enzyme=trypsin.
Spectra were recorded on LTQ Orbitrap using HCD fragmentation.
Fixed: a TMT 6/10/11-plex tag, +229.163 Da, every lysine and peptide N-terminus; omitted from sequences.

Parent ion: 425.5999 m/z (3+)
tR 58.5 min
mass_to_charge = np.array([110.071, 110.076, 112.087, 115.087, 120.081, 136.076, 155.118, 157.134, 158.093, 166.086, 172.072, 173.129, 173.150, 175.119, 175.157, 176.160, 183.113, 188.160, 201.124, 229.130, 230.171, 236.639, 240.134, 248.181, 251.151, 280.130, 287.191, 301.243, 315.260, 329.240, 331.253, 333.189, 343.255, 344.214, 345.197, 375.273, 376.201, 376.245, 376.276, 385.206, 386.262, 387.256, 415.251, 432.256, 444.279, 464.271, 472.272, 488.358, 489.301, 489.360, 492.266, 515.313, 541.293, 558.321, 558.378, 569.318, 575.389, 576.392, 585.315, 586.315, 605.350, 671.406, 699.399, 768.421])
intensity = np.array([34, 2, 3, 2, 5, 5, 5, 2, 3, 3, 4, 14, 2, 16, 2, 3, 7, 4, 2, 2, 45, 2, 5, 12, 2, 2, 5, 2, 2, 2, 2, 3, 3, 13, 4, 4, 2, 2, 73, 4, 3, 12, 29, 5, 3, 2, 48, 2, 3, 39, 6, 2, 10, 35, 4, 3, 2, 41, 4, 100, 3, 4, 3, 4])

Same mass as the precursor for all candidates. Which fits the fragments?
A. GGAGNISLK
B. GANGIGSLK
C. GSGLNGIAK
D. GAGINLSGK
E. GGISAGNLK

GGAGNISLK, option A. Matched ions (b and y): 9 for A, 6 for B, 2 for C, 3 for D and 4 for E.

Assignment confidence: near certain
Assigned peaks: b(5) = 586.32, y(1) = 376.28, b(4) = 472.27, intact tag = 230.17, y(3) = 576.39, y(2) = 489.36, a(5) = 558.32, b(3) = 415.25, IS-CO internal = 173.13, b(2) = 344.21, a(3) = 387.26, IS-H2O internal = 183.11, b(1) = 287.19, GN internal = 172.07, a(6) = 671.41, b(7)-H2O = 768.42, y(3)-H2O = 558.38, a(4) = 444.28, b(6) = 699.40, IS internal = 201.12